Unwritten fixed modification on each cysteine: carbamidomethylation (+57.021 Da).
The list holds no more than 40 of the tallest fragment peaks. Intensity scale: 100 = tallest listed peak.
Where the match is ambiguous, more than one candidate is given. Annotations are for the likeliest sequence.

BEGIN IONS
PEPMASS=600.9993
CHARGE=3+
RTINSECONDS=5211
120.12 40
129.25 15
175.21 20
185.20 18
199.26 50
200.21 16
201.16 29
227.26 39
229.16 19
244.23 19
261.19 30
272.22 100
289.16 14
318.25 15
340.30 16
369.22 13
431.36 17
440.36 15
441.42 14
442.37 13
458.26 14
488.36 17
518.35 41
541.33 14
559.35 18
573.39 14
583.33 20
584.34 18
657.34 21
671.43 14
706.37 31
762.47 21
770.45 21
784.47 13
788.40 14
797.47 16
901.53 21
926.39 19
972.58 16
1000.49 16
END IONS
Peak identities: y1+ +R = 175.21, y2+ +P = 272.22, y4+ +AD = 458.26, y5+ +T = 559.35, y6+ +F = 706.37, y14++ = 788.40, b2+ +LL = 227.26, b3+ +L = 340.30, b7+ = 797.47, y3-H2O+ = 369.22, y4-H2O+ = 440.36, y5-H2O+ = 541.33, a2+ = 199.26, immonium F = 120.12
Possible sequences:
1. LLLLTDQQGLFTADPR, probability 99%
Elemental formula: C81H133N21O25
Share of listed intensity explained: 45%
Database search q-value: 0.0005

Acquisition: This one is from Salmonella phage SPN3US. Recorded for this sample: material: cells; medium: M9CA medium with glucose. Protein digestion was performed with trypsin. The mass spectrometer used for acquisition was Orbitrap Fusion Lumos. Fragment m/z values are accurate only to about 0.5.